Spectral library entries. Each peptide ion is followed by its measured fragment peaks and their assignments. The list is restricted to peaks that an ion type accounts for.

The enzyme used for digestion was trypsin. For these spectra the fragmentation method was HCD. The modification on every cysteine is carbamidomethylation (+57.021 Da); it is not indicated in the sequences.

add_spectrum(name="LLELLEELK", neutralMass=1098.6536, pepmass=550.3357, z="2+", mz=[102.055, 129.102, 130.087, 147.113, 199.181, 227.176, 260.197, 356.217, 372.177, 389.240, 485.260, 518.286, 631.364, 744.450, 855.484, 856.471, 873.495, 986.574], intensity=[13, 27, 11, 28, 100, 49, 17, 18, 12, 6, 13, 15, 21, 26, 12, 6, 50, 21], annotation=["imm. E", "y1-H2O", "y1-NH3", "y1", "a2", "b2", "y2", "b3", "internal-LEE", "y3", "internal-ELLE", "y4", "y5", "y6", "y7-H2O", "y7-NH3", "y7", "y8"])
Match confidence: very high, 99%

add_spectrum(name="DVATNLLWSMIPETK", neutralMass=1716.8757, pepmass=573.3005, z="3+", mz=[102.055, 104.054, 129.103, 130.086, 143.118, 147.113, 159.092, 171.113, 187.108, 199.181, 200.140, 215.103, 216.099, 219.079, 227.103, 227.175, 228.135, 230.150, 248.161, 269.124, 274.121, 286.140, 287.137, 328.151, 329.183, 400.220, 442.267, 456.247, 474.257, 483.224, 587.339, 614.318, 718.379, 805.415, 991.492], intensity=[8, 10, 12, 7, 8, 12, 60, 6, 100, 11, 7, 22, 6, 7, 9, 4, 10, 5, 28, 8, 5, 15, 15, 6, 5, 7, 5, 8, 90, 5, 12, 12, 10, 24, 19], annotation=["imm. E", "imm. M", "y1-H2O", "y1-NH3", "internal-VA-CO", "y1", "imm. W", "internal-VA", "a2", "internal-LL-CO", "internal-NL-CO", "b2", "internal-TN", "internal-SM", "internal-PE", "internal-LL", "internal-NL", "y2-H2O", "y2", "internal-ATN-H2O", "internal-WS", "b3", "internal-ATN", "internal-PET", "internal-TNL", "internal-ATNL", "internal-TNLL", "y4-H2O", "y4", "b5-H2O", "y5", "b6", "y6", "y7", "y8"])
Match confidence: very high, 99%

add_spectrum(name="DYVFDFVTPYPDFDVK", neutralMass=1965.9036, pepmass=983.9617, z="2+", mz=[120.081, 129.102, 130.087, 136.076, 147.113, 246.181, 251.103, 279.098, 360.155, 361.208, 362.171, 378.167, 410.170, 473.202, 475.182, 508.275, 574.251, 640.266, 720.357, 735.299, 787.332, 980.470, 1081.522, 1180.585, 1442.684], intensity=[58, 17, 17, 71, 28, 19, 74, 100, 10, 11, 19, 44, 14, 14, 23, 14, 14, 15, 60, 12, 8, 72, 53, 13, 8], annotation=["imm. F", "y1-H2O", "y1-NH3", "imm. Y", "y1", "y2", "a2", "b2", "b3-H2O", "y3", "internal-VFD", "b3", "internal-FDF", "internal-PYPD", "internal-PDFD", "y4", "internal-PDFDV", "b5", "y6", "internal-PYPDFD", "b6", "y8", "y9", "y10", "y12"])
Match confidence: very high, 99%

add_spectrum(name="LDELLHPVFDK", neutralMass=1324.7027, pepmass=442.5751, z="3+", mz=[102.055, 110.072, 120.081, 129.103, 130.087, 147.113, 201.123, 229.119, 244.130, 262.141, 344.200, 358.160, 362.171, 364.235, 371.698, 409.208, 447.273, 459.224, 484.785, 508.278, 540.304, 605.330, 606.818, 724.379, 742.387, 855.478], intensity=[6, 39, 100, 34, 31, 47, 26, 11, 3, 10, 3, 14, 20, 4, 5, 15, 4, 6, 3, 5, 3, 36, 3, 9, 10, 5], annotation=["imm. E", "imm. H", "imm. F", "y1-H2O", "y1-NH3", "y1", "a2", "b2", "y2-H2O", "y2", "internal-PVF", "b3", "internal-VFD", "internal-LLH", "y6++", "y3", "internal-LHPV", "internal-PVFD", "y8++", "y4", "y9-H2O++", "y5", "y10++", "y6-H2O", "y6", "y7"])
Match confidence: very high, 99%

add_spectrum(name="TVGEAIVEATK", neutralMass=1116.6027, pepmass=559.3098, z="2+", mz=[102.055, 129.103, 130.087, 147.113, 173.129, 183.113, 201.123, 240.134, 248.160, 258.108, 258.145, 286.141, 296.158, 314.171, 319.197, 371.189, 440.218, 448.240, 547.311, 660.396, 731.429, 860.471, 899.478, 917.494], intensity=[6, 23, 9, 18, 100, 4, 27, 3, 6, 6, 6, 3, 3, 11, 6, 2, 3, 6, 8, 3, 5, 2, 4, 31], annotation=["imm. E", "y1-H2O", "y1-NH3", "y1", "a2", "b2-H2O", "b2", "b3-H2O", "y2", "internal-GEA", "b3", "internal-VGE", "internal-EAI-H2O", "internal-EAI", "y3", "internal-GEAI", "b5-H2O", "y4", "y5", "y6", "y7", "y8", "y9-H2O", "y9"])
Match confidence: very high, 99%